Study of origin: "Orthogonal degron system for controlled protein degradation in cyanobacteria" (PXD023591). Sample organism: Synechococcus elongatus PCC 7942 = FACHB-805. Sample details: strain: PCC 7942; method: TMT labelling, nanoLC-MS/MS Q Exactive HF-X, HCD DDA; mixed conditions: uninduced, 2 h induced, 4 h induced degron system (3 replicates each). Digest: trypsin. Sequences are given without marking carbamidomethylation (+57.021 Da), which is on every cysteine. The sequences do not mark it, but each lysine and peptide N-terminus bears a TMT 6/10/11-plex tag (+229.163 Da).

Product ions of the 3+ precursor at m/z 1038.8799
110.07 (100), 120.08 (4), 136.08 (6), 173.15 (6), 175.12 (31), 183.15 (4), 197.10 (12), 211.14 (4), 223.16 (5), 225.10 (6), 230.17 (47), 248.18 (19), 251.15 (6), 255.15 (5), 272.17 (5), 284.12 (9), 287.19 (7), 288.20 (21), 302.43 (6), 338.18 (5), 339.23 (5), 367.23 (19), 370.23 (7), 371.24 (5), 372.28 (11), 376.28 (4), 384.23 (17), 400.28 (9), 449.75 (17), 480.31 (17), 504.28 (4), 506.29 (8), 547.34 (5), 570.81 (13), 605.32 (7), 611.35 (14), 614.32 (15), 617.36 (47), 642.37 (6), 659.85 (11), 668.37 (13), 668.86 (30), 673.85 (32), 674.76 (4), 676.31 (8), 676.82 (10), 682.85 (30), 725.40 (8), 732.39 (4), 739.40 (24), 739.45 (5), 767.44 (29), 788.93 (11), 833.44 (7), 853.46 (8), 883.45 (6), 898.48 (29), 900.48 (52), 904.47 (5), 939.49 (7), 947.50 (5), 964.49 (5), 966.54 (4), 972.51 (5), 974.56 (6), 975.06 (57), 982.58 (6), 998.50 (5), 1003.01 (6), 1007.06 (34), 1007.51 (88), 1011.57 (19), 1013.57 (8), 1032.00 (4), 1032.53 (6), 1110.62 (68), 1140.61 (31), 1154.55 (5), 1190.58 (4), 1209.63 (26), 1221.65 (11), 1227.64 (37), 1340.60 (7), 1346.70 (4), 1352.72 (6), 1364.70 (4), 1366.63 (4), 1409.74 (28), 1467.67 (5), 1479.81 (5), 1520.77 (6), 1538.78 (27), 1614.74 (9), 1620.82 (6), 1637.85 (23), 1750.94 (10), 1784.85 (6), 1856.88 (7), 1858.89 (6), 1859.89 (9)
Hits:
  HLMGVMIESHLVEGNQPIPADLSELR | 0.99
PTMs: only the fixed ones
Molecular formula: C133[13C]4H225N36[15N]O41S2
Precursor error: -0.8 ppm
Explained intensity: 67%
Bond coverage: 22 of 25
Observed mass: 3113.618 Da
Fragment annotation:
110.07 → Imm-H
175.12 → y1
183.15 → int(PI-CO)
197.10 → int(SH-CO)
211.14 → int(PI)
223.16 → int(HL-CO)
225.10 → int(SH)
230.17 → whole tag
251.15 → int(HL)
284.12 → int(PAD)
288.20 → y2
338.18 → int(SHL)
339.23 → a1
367.23 → b1
384.23 → b5++
449.75 → b6++
480.31 → b2
504.28 → y4
506.29 → b7++
570.81 → b8++
605.32 → b9-H2O++
611.35 → b3
614.32 → b9++
617.36 → y5
668.37 → b4
673.85 → b10-H2O++
682.85 → b10++
732.39 → y6
739.40 → b11++
739.45 → a5
767.44 → b5
788.93 → b12++
853.46 → b13++
883.45 → y8-NH3
898.48 → b6
900.48 → y8
1003.01 → b16++
1011.57 → b7
1013.57 → y9
1110.62 → y10
1140.61 → b8
1209.63 → b9-H2O
1221.65 → y11-NH3
1227.64 → b9
1346.70 → b10-H2O
1352.72 → y12
1364.70 → b10
1409.74 → y13
1520.77 → y14-H2O
1538.78 → y14
1620.82 → y15-NH3
1637.85 → y15
1750.94 → y16